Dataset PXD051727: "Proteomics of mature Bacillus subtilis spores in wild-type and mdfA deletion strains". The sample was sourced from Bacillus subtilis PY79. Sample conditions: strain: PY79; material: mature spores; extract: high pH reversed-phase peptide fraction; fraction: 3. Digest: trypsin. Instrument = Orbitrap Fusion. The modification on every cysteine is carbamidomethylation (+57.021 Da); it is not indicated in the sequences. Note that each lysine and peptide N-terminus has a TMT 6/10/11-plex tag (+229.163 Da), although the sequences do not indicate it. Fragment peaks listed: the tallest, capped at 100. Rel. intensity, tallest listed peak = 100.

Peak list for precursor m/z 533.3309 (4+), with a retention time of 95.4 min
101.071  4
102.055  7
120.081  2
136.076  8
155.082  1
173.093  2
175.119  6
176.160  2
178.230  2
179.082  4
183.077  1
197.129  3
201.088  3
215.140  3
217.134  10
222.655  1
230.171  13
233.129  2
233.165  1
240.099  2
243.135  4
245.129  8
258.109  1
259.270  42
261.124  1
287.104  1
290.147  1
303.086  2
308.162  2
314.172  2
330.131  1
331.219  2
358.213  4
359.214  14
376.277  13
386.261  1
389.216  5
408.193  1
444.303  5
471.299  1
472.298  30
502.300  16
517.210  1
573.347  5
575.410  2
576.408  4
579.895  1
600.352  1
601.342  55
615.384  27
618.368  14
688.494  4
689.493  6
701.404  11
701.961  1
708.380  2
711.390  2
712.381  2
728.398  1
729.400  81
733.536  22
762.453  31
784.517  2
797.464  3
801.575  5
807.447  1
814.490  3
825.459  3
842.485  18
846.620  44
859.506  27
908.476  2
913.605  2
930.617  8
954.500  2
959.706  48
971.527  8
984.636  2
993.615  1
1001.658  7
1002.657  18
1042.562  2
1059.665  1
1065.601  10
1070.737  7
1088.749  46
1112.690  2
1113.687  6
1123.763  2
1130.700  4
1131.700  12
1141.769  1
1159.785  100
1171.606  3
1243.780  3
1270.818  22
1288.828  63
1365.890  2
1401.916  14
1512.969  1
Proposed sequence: EIEQLEAEILKK [firm]
Cleavages seen: 11 of 11; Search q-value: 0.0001; Source protein: Uncharacterized protein YckD (yckD, P42402)
Ions assigned: 101.071 imm. Q, 102.055 imm. E, 173.093 int EA-28, 183.077 int EA-18, 201.088 int EA, 215.140 int IE-28, 230.171 cleaved tag, 240.099 int EQ-18, 243.135 int IE, 258.109 int EQ, 314.172 int LEA, 330.131 int EAE, 331.219 a1, 359.214 b1, 376.277 y1, 444.303 a2, 472.298 b2, 573.347 a3, 601.342 b3, 701.404 a4, 711.390 b4-18, 712.381 b4-17, 729.400 b4, 733.536 y2, 814.490 a5, 825.459 b5-17, 842.485 b5, 846.620 y3, 954.500 b6-17, 959.706 y4, 971.527 b6, 1042.562 b7, 1070.737 y5-18, 1088.749 y5, 1141.769 y6-18, 1159.785 y6, 1171.606 b8, 1270.818 y7-18, 1288.828 y7, 1401.916 y8